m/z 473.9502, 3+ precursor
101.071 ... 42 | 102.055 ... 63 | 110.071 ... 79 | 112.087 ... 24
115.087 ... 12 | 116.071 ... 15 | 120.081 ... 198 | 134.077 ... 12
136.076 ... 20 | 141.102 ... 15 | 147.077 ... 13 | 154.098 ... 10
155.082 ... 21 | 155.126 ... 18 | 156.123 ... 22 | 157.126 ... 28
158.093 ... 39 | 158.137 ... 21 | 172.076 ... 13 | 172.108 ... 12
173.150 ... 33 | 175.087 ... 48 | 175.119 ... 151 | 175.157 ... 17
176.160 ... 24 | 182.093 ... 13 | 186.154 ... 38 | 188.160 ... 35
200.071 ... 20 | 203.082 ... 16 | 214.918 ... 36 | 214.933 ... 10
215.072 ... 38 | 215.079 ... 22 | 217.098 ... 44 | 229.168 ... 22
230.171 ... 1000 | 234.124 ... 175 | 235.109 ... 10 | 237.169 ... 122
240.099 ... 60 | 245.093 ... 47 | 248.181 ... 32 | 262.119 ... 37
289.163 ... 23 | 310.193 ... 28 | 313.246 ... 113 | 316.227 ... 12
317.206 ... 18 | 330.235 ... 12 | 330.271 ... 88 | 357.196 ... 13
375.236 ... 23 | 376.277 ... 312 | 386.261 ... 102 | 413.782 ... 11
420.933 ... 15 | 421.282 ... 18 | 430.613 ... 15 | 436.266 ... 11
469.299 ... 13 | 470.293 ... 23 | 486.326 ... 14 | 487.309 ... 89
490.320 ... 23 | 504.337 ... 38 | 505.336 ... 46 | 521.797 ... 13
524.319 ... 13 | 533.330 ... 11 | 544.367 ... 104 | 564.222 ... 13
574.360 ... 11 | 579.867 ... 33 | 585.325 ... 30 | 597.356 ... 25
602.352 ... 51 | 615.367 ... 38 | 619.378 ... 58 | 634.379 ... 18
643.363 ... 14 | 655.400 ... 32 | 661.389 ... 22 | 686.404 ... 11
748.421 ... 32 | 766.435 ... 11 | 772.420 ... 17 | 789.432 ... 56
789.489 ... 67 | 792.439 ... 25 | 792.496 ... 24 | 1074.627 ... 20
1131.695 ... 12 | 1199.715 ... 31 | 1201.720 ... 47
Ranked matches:
1. NFK(+229.16)EQAPK(+229.16) (0.99)
Molecular formula: C59[13C]8H108N14[15N]2O17 | Theoretical neutral mass: 1418.8287 Da | Explained intensity: 52% | From protein: Serum response factor-binding protein 1 (SRFBP1, Q8NEF9) | Location: 357-364 | Protein's organism: Homo sapiens | Precursor neutral mass: 1418.829 Da
Identified fragments: 101.071 [imm(Q)], 102.055 [imm(E)], 120.081 [imm(F)], 230.171 [whole tag], 234.124 [a2], 237.169 [y2++], 245.093 [b2-NH3], 262.119 [b2], 310.193 [b3++], 376.277 [y1], 544.367 [y3], 579.867 [y6++], 597.356 [internal K(+229.16)EQ-H2O], 602.352 [b3-NH3], 615.367 [internal K(+229.16)EQ], 619.378 [b3], 634.379 [internal FK(+229.16)E], 655.400 [y4-NH3], 686.404 [internal K(+229.16)EQA], 748.421 [b4]

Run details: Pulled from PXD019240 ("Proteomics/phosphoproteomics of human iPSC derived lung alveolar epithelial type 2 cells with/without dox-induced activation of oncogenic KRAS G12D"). Sample: Homo sapiens. Sample conditions: strain: iPSC line with NKX2-1 GFP and SFTPC tdTomato reporters; material: iPSC-derived alveolar epithelial type 2 cells; genotype: doxycycline-inducible KRAS G12D in AAVS1; extract: whole proteome; tmt mix: doxycycline vs vehicle. Proteolysis was carried out with trypsin. Recorded on Q Exactive HF-X. These are deconvoluted peaks, so an ion of higher charge, the precursor included, can appear at its 1+ m/z.